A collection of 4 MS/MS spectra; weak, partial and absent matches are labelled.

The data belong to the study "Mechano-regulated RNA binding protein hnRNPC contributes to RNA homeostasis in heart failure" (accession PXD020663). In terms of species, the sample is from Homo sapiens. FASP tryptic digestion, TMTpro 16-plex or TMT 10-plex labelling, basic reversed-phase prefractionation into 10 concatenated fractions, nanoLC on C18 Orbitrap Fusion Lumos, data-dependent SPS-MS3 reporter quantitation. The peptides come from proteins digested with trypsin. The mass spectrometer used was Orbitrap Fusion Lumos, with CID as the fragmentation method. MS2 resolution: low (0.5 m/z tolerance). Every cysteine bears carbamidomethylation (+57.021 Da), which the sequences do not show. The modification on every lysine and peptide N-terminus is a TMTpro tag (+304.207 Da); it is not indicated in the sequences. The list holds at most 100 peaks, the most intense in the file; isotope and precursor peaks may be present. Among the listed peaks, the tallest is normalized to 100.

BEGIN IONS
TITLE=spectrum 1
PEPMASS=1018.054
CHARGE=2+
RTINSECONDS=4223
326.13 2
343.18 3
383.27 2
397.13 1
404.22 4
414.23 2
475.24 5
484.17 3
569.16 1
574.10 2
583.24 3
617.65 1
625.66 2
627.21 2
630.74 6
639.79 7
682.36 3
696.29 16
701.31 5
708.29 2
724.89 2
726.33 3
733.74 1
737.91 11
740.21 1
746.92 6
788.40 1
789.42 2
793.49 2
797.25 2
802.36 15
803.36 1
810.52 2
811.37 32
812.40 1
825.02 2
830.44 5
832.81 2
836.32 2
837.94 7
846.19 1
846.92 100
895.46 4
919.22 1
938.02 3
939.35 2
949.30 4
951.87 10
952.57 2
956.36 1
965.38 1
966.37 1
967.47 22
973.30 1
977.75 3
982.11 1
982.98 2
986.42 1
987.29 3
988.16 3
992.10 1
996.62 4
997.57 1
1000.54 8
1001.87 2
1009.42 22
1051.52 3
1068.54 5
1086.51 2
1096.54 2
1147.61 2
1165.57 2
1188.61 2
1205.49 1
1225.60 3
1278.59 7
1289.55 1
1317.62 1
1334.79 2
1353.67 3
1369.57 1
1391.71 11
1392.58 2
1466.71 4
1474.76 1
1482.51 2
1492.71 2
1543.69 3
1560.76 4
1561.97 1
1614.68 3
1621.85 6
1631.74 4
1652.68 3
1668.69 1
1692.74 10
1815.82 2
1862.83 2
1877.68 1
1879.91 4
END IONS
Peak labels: y3 +PLN 343.18; y10 1068.54; y14 1560.76; y15 +A 1631.74; b1 +V 404.22; b2 +A 475.24; b4 +PE 701.31; b5 +E 830.44; b6 +H 967.47; b8 +PT 1165.57; b8++ 583.24; b9 +L 1278.59; b9++ 639.79; b10 +L 1391.71; b10++ 696.29; b11 +T 1492.71; b12 +E 1621.85; b12++ 811.37; b13 +A 1692.74; b13++ 846.92; b14++ +P 895.46; b15++ +L 951.87; y3-NH3 326.13; y10-NH3 1051.52; y14-NH3 1543.69; y15-NH3 1614.68; b6-H2O 949.30; b11-H2O++ 737.91; a5 802.36; b10 isotope 1392.58
Leading candidate: VAPEEHPTLLTEAPLN - confident
Calculated monoisotopic mass: 2034.0958 Da; Specificity: one end was not made by the enzyme

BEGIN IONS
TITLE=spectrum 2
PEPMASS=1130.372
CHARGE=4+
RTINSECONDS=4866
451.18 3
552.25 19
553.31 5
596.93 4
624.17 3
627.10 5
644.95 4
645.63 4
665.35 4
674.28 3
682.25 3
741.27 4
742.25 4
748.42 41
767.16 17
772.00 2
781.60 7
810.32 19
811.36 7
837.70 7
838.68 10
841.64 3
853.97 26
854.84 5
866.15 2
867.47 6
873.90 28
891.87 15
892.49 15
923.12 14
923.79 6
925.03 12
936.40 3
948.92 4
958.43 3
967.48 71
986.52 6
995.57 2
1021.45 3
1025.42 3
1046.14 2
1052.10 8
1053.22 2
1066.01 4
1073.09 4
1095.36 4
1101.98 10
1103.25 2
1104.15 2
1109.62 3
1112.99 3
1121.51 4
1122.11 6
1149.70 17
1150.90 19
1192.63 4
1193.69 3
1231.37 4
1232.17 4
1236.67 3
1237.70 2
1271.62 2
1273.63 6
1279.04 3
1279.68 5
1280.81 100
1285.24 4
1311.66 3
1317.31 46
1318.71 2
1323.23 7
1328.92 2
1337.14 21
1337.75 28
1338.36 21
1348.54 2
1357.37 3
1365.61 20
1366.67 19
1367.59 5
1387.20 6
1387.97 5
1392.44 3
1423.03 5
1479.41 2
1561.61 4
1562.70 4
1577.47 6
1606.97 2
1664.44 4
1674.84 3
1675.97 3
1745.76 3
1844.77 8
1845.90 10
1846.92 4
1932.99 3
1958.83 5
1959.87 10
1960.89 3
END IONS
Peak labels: y1 +K 451.18; y2 +T 552.25; y3 +I 665.35; y5 +TT 867.47; y8 +PEV 1192.63; y12++ 967.48; y16++ 1150.90; y17++ +Y 1232.17; y18++ +P 1280.81; y18+++ 853.97; y19++ +N 1337.75; y19+++ 892.49; y20++ +V 1387.20; y20+++ 925.03; y22++ +LA 1479.41; y24++ +PV 1577.47; b5 810.32; b8 +PLE 1149.70; b9 +S 1236.67; b10 +E 1365.61; b13 +PVL 1674.84; b14 +A 1745.76; b14++ 873.90; b15 +V 1844.77; b15++ 923.12; y4-H2O 748.42; y29-H2O++ 1845.90; y2 isotope 553.31; b5 isotope 811.36; y8 isotope 1193.69; b9 isotope 1237.70; b10 isotope 1366.67; b13 isotope 1675.97
Leading candidate: YGVGEPLESEPVLAVNPYGPPDPPKN(deam)PEVTTITK - likely

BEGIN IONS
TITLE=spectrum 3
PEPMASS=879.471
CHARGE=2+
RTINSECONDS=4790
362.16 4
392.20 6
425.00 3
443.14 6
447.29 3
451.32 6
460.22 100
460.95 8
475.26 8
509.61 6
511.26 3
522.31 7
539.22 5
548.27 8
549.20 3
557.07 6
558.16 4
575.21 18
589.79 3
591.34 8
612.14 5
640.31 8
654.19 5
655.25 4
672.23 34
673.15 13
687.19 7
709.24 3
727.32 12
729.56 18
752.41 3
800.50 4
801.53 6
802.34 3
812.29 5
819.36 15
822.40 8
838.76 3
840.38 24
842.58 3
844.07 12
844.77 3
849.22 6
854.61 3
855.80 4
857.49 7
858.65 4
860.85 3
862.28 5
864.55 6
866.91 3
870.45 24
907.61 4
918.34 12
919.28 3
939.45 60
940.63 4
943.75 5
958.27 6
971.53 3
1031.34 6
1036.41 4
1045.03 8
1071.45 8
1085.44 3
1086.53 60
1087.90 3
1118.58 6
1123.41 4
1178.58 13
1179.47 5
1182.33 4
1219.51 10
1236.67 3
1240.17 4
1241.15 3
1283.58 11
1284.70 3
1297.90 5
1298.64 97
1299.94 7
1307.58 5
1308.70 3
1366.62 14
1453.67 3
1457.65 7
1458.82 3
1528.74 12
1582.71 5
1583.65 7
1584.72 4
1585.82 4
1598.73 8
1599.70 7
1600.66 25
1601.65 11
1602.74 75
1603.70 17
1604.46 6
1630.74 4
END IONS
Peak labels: y4 460.22; y5 +N(deam) 575.21; y6 +P 672.23; y7 +F 819.36; y8 +V 918.34; y10 +SL 1118.58; y11 +T 1219.51; y12 +F 1366.62; b1 +S 392.20; b2 +F 539.22; b3 +T 640.31; b4 +S 727.32; b5 +L 840.38; b6 +V 939.45; b7 +F 1086.53; b9 +PN(deam) 1298.64; y4-NH3 443.14; y6-H2O 654.19; b4-H2O 709.24; b5-H2O 822.40; a2 511.26; precursor-H2O++ 870.45; y6 isotope 673.15; y8 isotope 919.28; b6 isotope 940.63
Leading candidate: SFTSLVFPN(deam)GVER - confident
Calculated monoisotopic mass: 1756.9320 Da

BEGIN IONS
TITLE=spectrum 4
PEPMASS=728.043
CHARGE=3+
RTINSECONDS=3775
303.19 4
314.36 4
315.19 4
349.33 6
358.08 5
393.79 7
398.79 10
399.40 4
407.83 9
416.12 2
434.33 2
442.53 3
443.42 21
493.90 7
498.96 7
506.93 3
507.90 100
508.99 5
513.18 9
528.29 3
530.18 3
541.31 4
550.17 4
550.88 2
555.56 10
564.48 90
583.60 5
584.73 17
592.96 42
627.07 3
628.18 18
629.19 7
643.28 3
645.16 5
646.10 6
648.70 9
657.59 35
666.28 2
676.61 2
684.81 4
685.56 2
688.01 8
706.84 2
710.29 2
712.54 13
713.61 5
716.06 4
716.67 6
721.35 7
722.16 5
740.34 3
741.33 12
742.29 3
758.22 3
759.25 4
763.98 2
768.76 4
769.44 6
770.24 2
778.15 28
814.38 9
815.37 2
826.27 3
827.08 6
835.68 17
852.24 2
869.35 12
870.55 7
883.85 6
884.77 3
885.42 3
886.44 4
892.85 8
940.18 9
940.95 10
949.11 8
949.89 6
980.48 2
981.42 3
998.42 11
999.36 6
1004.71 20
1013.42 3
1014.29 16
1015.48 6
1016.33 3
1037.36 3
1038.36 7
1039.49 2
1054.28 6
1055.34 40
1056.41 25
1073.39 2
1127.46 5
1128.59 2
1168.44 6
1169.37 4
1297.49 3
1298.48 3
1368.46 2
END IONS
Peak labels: no assignments
Leading candidate: not identified